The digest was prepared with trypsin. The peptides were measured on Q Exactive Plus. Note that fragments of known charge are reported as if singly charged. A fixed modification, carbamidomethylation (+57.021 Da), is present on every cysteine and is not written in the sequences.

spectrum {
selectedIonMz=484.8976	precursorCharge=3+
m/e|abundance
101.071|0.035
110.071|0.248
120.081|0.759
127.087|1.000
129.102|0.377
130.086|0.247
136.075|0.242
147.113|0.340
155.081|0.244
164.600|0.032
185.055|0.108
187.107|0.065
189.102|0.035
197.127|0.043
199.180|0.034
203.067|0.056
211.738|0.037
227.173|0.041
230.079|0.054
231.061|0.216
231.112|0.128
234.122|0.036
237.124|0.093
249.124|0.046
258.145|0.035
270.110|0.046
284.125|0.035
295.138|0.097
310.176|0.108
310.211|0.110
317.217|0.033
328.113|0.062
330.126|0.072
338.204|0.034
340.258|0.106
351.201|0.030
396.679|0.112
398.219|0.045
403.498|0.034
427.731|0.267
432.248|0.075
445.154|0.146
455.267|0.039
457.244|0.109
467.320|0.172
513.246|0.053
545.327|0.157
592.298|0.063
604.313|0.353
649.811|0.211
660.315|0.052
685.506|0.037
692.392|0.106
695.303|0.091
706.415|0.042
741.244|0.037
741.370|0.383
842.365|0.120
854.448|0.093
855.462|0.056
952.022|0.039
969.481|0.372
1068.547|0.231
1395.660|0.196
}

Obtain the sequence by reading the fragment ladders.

The precursor appears at m/z 484.8976 with charge 3+; its neutral mass is 1451.671 Da.

Series: y; read from: C-terminus; start: water plus a proton (19.018):
y1 147.113: +128.095 = K
y2 310.176: +163.063 = Y
y3 457.244: +147.068 = F
y4 604.313: +147.069 = F
y5 741.370: +137.057 = H
y6 854.448: +113.078 = L/I
y7 969.481: +115.033 = D
y8 1068.547: +99.066 = V
y? 1395.660: +327.113 = a gap of unknown composition
Whole peptide (MH+) minus the last y ion: 57.02 = G

From the N-terminus, the b series, with one proton (1.007) as its origin:
b2 155.081: +154.074 = a gap that fits G + P (order open)
b3 270.110: +115.029 = maybe D

Joining the ladders at b 155.081 and y 1395.660: 97.06 = P
Joining the ladders at b 270.110 and y 1068.547: 115.03 = D

Putting the steps together: GP<115.029>DVDLHFFYK. This is not a full sequence. Mass does not tell L from I, so L stands for either.

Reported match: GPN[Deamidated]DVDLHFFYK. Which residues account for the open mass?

115.029: N[Deamidated], 115.027 by calculation
Peptide mass: 1451.672 Da (calculated).

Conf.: 99%
Fragment matches: 127.087: a2, 120.081: imm. F, 741.370: y5, 129.102: y1-H2O, 969.481: y7, 604.313: y4, 147.113: y1, 427.731: y6^2, 110.071: imm. H, 130.086: y1-NH3, 155.081: b2, 136.075: imm. Y, 1068.547: y8, 231.061: int. N[Deamidated]D, 649.811: y10^2, 1395.660: y11, 445.154: int. N[Deamidated]DVD, 457.244: y3, 310.176: y2, 854.448: y6, 592.298: y9^2, 328.113: int. PN[Deamidated]D, 203.067: int. N[Deamidated]D-CO, 513.246: int. DLHF, 270.110: b3, 398.219: int. LHF